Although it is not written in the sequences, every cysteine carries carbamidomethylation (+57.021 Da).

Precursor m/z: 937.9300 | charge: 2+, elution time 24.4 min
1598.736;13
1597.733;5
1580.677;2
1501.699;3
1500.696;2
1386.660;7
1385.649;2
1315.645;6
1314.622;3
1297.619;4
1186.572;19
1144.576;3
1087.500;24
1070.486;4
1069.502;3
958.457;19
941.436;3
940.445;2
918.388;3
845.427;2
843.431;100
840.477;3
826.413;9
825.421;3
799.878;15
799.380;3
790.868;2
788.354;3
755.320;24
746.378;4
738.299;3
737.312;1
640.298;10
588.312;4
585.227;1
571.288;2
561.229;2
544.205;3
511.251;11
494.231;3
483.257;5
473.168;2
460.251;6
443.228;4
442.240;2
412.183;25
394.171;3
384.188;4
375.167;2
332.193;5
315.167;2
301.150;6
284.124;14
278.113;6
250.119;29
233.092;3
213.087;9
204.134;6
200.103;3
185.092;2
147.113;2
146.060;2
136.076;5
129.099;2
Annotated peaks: 147.11 y1+ +K | 204.13 y2+ +G | 332.19 y3+ +Q | 460.25 y4+ +Q | 588.31 y5+ +Q | 746.38 y7+ +GT | 843.43 y8+ +P | 958.46 y9+ +D | 1087.50 y10+ +E | 1186.57 y11+ +V | 1314.62 y12+ +Q | 1385.65 y13+ +A | 1500.70 y14+ +D | 1597.73 y15+ +P | 799.38 y15++ | 278.11 b2+ +NY | 375.17 b3+ +P | 561.23 b5+ +DA | 788.35 b7+ +QV | 315.17 y3-NH3+ | 442.24 y4-H2O+ | 443.23 y4-NH3+ | 571.29 y5-NH3+ | 825.42 y8-H2O+ | 826.41 y8-NH3+ | 940.45 y9-H2O+ | 941.44 y9-NH3+ | 1069.50 y10-H2O+ | 1070.49 y10-NH3+ | 1297.62 y12-NH3+ | 790.87 y15-NH3++ | 473.17 b4-NH3+ | 544.21 b5-NH3+ | 250.12 a2+ | 185.09 int. PD-CO | 200.10 int. AQ | 213.09 int. PD | 284.12 int. PDA | 384.19 int. PGTQ | 412.18 int. PDAQ | 511.25 int. PDAQV | 136.08 Imm-Y | 1501.70 y14+ isotope
Interpretation: NYPDAQVEDPGTQQQGK
Match probability: 99%
Also possible: none
Elemental formula: C78H119N23O31
Matched intensity: 76%
Protein: Meiotically up-regulated gene 190 protein (SMACR_08500, A0A8S8ZN06)
Residues: 96-112
Species: Sordaria macrospora
Stretches of unproven order: N1-Y2, G11-T12

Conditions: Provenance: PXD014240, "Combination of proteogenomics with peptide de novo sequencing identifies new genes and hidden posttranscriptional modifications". The biological source of the sample is Sordaria macrospora. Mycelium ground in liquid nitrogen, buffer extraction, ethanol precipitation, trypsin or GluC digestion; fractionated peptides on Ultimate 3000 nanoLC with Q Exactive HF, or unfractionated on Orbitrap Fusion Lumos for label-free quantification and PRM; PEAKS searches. The sample: strain: R19027 (wild type); genotype: wild type; genome: PRJNA391581; material: mycelium; time: 7 days; medium: BMM liquid medium; method: trypsin digestion, pH 8. Proteins were subjected to digestion with trypsin.